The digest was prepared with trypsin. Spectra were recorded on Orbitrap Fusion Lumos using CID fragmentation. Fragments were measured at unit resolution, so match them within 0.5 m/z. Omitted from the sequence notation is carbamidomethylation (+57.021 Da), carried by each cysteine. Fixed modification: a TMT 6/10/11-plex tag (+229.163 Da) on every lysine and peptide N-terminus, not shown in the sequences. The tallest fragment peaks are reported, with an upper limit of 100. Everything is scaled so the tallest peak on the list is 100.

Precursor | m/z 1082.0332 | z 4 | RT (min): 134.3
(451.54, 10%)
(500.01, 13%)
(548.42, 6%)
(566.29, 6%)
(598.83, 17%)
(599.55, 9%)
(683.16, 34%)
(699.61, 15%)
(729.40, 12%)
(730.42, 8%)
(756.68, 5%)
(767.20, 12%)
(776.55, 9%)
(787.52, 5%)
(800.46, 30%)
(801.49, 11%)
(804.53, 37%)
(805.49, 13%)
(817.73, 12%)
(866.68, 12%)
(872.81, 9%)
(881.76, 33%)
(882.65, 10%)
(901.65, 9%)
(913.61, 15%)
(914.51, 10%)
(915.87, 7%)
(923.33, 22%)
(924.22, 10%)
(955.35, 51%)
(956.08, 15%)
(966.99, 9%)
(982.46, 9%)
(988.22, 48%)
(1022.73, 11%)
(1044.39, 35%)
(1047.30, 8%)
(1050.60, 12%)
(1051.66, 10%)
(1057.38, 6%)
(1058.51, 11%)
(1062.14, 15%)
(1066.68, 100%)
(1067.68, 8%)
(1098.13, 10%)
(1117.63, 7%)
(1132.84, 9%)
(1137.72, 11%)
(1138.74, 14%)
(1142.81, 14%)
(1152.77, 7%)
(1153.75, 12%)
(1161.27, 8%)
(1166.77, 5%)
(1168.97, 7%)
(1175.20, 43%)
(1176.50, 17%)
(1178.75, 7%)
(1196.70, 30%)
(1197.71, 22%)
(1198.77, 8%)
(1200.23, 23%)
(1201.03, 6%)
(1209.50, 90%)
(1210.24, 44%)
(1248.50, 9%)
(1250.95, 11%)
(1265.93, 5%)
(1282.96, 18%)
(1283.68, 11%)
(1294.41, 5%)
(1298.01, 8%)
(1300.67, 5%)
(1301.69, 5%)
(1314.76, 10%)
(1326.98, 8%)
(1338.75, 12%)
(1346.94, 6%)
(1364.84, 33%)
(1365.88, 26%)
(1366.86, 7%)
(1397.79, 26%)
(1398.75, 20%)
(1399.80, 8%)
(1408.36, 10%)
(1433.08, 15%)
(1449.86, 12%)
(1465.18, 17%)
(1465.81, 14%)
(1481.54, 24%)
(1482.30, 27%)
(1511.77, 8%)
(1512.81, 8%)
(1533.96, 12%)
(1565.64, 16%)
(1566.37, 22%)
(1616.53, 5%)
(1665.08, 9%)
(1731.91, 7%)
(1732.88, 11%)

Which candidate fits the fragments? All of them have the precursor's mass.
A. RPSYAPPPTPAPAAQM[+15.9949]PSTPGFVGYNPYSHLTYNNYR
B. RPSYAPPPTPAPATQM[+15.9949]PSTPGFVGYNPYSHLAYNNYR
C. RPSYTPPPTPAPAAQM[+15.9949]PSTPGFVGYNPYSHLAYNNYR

RPSYAPPPTPAPATQM[+15.9949]PSTPGFVGYNPYSHLAYNNYR, option B. Counting the matched b and y ions gives 24 for A, 40 for B and 28 for C.

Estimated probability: 99%
Peak identities: y18²⁺ (1066.68) | y21²⁺ (1209.50) | b16²⁺ (955.35) | y26³⁺ (988.22) | b5 (804.53) | b11²⁺ (683.16) | b15²⁺ (881.76) | b11 (1364.84) | y6 (800.46) | b9 (1196.70) | b11 M+1 (1365.88) | y11 (1397.79) | y26²⁺ (1481.54) | b9 M+1 (1197.71) | y11 M+1 (1398.75) | y22²⁺ (1282.96) | b9²⁺ (598.83) | y28²⁺ (1565.64) | y7 (913.61) | y11²⁺ (699.61) | b7²⁺ (500.01) | b5 M+1 (805.49) | y14²⁺ (866.68) | y5 (729.40) | b13²⁺ (767.20) | y8 (1050.60) | b14²⁺ (817.73) | y6 M+1 (801.49) | y10-NH3 (1283.68) | b6²⁺ (451.54) | y7 M+1 (914.51) | b6 (901.65) | a5 (776.55) | b22²⁺ (1248.50) | y12 (1511.77) | b18²⁺ (1047.30) | y5 M+1 (730.42) | b23²⁺ (1298.01) | b9-H2O (1178.75) | y14 (1731.91) | y4 (566.29) | y10 (1300.67) | y12²⁺ (756.68) | b5-NH3 (787.52) | y10 M+1 (1301.69)